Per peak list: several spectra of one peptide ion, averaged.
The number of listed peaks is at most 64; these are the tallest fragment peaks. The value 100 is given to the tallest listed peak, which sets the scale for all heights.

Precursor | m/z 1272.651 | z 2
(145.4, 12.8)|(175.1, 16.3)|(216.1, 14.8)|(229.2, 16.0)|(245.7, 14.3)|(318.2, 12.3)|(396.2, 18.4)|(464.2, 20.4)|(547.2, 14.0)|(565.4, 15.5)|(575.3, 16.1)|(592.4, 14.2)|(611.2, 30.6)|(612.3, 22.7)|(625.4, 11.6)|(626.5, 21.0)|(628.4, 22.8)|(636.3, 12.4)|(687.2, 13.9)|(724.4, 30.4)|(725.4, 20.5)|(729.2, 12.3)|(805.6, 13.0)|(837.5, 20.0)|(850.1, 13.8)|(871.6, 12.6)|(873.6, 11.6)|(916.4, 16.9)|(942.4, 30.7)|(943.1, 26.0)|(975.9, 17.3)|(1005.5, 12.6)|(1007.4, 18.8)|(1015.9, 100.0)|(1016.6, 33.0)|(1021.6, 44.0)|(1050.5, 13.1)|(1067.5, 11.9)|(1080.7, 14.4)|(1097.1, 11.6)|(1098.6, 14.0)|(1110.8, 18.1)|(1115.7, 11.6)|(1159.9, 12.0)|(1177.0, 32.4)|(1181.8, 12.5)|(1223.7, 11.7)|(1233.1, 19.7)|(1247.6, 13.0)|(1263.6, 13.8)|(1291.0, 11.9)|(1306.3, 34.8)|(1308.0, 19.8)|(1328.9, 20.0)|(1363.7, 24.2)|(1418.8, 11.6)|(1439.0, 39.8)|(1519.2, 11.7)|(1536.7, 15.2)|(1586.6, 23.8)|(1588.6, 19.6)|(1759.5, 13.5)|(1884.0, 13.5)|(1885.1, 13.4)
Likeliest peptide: IN[Deamidated]VDAPGNTGLQN[Deamidated]NLALLLFSSDR
Est. probability: 0.50
Other contenders: IN[Deamidated]VDAPGNTGLQNN[Deamidated]LALLLFSSDR (confidence 0.35)
The fragments leave the site open.
Peak assignments, taking the likeliest candidate: {"y19^2+": 1015.9, "y9": 1021.6, "y5": 611.2, "y6": 724.4, "y12": 1363.7, "y4": 464.2, "y7": 837.5, "y1": 175.1, "b2": 229.2, "p-H2O^2+": 1263.6}

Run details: The sample material stems from Escherichia coli. Acquired with HCD fragmentation. MS2 resolution: low (0.5 m/z tolerance).